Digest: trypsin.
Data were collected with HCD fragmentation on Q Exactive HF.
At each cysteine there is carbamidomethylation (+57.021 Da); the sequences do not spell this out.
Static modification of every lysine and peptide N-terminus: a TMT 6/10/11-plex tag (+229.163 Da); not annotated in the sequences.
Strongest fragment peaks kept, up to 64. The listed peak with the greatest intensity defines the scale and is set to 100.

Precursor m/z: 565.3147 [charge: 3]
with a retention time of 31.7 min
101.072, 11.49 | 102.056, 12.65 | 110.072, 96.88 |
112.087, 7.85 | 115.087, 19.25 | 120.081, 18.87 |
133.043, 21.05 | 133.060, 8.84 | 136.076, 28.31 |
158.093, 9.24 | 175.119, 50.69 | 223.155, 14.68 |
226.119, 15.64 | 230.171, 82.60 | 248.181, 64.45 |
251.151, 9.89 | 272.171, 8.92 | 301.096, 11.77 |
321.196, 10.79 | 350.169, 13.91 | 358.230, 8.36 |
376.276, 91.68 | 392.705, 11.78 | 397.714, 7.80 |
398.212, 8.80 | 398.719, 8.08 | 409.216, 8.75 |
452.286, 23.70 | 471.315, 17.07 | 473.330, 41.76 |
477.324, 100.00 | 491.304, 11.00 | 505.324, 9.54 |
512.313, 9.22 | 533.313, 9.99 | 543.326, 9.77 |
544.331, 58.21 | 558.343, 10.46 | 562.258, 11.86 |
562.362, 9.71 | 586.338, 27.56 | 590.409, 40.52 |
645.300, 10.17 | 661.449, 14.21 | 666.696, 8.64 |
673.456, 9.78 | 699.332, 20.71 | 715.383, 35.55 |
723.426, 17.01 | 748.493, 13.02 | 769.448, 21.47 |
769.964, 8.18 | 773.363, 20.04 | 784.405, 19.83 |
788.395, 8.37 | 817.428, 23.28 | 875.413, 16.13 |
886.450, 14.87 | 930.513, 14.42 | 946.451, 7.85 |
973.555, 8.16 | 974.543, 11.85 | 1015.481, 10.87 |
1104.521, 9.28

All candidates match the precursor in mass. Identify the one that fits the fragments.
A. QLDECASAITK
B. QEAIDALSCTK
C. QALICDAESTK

QLDECASAITK, labeled A.

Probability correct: 0.99
Fragment annotation: y(1) (376.276); y(2) (477.324); y(3) (590.409); y(4) (661.449); b(1) (358.230); b(2) (471.315); b(3) (586.338); b(4) (715.383); b(5) (875.413); b(6) (946.451); b(8) (1104.521); b(7)-H2O (1015.481); a(3) (558.343); immonium Q (101.072); immonium E (102.056); immonium C(cam) (133.043); intact tag (230.171)